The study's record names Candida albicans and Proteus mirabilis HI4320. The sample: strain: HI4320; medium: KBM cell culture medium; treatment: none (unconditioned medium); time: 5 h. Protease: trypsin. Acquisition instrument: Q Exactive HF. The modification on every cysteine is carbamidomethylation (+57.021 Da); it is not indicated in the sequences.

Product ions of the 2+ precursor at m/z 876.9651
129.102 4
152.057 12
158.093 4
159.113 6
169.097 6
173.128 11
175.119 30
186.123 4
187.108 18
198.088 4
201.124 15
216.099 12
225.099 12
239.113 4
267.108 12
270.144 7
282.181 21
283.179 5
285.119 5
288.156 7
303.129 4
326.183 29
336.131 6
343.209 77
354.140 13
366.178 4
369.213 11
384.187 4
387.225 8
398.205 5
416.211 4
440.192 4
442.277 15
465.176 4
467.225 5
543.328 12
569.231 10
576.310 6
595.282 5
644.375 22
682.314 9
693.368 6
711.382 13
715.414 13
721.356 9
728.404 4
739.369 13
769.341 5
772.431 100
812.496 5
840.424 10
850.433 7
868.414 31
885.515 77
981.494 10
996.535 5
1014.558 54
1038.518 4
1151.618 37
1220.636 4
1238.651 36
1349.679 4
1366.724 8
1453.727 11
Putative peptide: VSLSQSHEIGATTVPAR [confident]
Modified residues: none
Monoisotopic mass: 1751.9166 Da
Precursor mass error: -0.5 ppm
Matched intensity: 90%
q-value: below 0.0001
Explained peaks:
- 175.119: y_1
- 343.209: y_3
- 442.277: y_4
- 543.328: y_5
- 644.375: y_6
- 715.414: y_7
- 772.431: y_8
- 885.515: y_9
- 1014.558: y_10
- 1151.618: y_11
- 576.310: y_11^2+
- 1238.651: y_12
- 1366.724: y_13
- 1453.727: y_14
- 187.108: b_2
- 387.225: b_4
- 739.369: b_7
- 868.414: b_8
- 981.494: b_9
- 1038.518: b_10
- 158.093: y_1-NH3
- 326.183: y_3-NH3
- 996.535: y_10-H2O
- 1220.636: y_12-H2O
- 1349.679: y_13-NH3
- 169.097: b_2-H2O
- 282.181: b_3-H2O
- 369.213: b_4-H2O
- 721.356: b_7-H2O
- 159.113: a_2
- 711.382: a_7
- 840.424: a_8
- 173.128: int(SL-CO)
- 198.088: int(SQ-H2O)
- 201.124: int(SL)
- 216.099: int(SQ)
- 225.099: int(SH)
- 239.113: int(HE-CO)
- 267.108: int(HE)
- 270.144: int(SLS-H2O)
- 285.119: int(SQS-H2O)
- 288.156: int(SLS)
- 303.129: int(SQS)
- 336.131: int(SHE-H2O)
- 354.140: int(SHE)
- 416.211: int(SLSQ)
- 440.192: int(SQSH)
- 467.225: int(SHEI)